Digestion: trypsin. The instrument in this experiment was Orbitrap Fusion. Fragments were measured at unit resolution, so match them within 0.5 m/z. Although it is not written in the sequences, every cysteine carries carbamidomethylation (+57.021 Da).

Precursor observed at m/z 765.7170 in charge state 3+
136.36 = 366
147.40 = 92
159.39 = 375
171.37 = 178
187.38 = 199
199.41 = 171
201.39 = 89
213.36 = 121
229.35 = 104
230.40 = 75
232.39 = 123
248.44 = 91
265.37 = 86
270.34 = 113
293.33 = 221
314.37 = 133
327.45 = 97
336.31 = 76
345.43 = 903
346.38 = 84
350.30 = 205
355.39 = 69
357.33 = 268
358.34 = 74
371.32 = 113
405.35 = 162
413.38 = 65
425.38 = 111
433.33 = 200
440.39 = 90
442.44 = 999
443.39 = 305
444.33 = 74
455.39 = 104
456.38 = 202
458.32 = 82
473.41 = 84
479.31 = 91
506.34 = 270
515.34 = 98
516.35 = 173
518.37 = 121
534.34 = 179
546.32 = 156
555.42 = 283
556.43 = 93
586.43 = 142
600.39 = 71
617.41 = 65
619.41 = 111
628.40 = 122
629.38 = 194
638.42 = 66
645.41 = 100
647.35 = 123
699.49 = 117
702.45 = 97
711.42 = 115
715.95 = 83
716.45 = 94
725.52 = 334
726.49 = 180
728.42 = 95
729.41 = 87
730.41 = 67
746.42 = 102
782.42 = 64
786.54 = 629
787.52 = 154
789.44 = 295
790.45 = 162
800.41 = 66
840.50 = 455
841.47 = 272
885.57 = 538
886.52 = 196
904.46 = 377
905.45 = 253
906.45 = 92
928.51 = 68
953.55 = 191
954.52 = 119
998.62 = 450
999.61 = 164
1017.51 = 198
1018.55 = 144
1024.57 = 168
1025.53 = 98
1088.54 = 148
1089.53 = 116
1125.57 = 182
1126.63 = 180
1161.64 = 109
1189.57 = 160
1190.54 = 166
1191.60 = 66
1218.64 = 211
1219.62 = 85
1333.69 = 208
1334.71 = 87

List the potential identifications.
SVYEPMQTGITAIDSM(ox)IPIGR - 99%

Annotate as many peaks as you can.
{"y2": 232.39, "y3": 345.43, "y4": 442.44, "y5": 555.42, "y6": 702.45, "y7": 789.44, "y8": 904.46, "y9": 1017.51, "b2": 187.38, "b3": 350.30, "b4": 479.31, "y4-NH3": 425.38, "a2": 159.39, "y10 or b10-H2O": 1088.54, "y11 or b11-H2O": 1189.57, "Imm-Y": 136.36, "y4 isotope": 443.39, "y5 isotope": 556.43, "y7 isotope": 790.45, "y8 isotope": 905.45, "y9 isotope": 1018.55}

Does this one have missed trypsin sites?
No missed cleavages.